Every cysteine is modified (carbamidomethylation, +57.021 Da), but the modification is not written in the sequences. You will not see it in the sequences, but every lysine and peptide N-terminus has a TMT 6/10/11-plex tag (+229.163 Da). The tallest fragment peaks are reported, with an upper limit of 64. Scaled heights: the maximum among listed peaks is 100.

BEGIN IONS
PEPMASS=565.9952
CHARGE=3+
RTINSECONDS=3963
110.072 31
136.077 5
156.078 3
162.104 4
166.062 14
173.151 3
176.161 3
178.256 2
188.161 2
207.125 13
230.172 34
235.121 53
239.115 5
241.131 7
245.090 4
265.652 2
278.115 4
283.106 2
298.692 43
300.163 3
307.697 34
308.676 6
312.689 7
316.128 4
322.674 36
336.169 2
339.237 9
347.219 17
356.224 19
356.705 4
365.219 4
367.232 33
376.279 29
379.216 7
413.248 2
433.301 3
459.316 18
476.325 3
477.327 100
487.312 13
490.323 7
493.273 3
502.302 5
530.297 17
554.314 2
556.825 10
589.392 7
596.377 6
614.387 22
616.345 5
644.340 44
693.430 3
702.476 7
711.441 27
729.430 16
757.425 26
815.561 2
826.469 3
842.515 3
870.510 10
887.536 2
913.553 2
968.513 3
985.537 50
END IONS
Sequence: HYNLIDPHTK, very strong
Modified residues: only the fixed ones
Chemical formula: C72[13C]8H124N18[15N]2O20
Error: +7.5 ppm
Explained intensity: 85%
Cleavages seen: 9 of 9
From protein: Ribonucleoside-diphosphate reductase (Dhaf_0267, B8G0R6)
Protein positions: 224-233
Assignments: 110.072 = immonium H, 136.077 = immonium Y, 207.125 = internal PH-CO, 230.172 = whole tag, 235.121 = internal PH, 239.115 = internal HT, 265.652 = b2 2+, 278.115 = internal YN, 298.692 = y3-H2O 2+, 307.697 = y3 2+, 322.674 = b3 2+, 336.169 = internal PHT, 339.237 = a1, 347.219 = y4-H2O 2+, 356.224 = y4 2+, 367.232 = b1, 376.279 = y1, 379.216 = b4 2+, 459.316 = y2-H2O, 477.327 = y2, 493.273 = b6 2+, 502.302 = a2, 530.297 = b2, 596.377 = y3-H2O, 614.387 = y3, 616.345 = a3, 644.340 = b3, 693.430 = y4-H2O, 711.441 = y4, 729.430 = a4, 757.425 = b4, 826.469 = y5, 842.515 = a5, 870.510 = b5, 968.513 = b6-NH3, 985.537 = b6

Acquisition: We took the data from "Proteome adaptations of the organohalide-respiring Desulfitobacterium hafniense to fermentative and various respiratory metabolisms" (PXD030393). Species: Desulfitobacterium hafniense DCB-2. Sample details: strain: DCB-2; material: cells; extract: OFF-Gel peptide fraction; fraction: 10. Peptides were produced with trypsin as the protease. Run on Orbitrap Fusion Lumos, fragmented with HCD.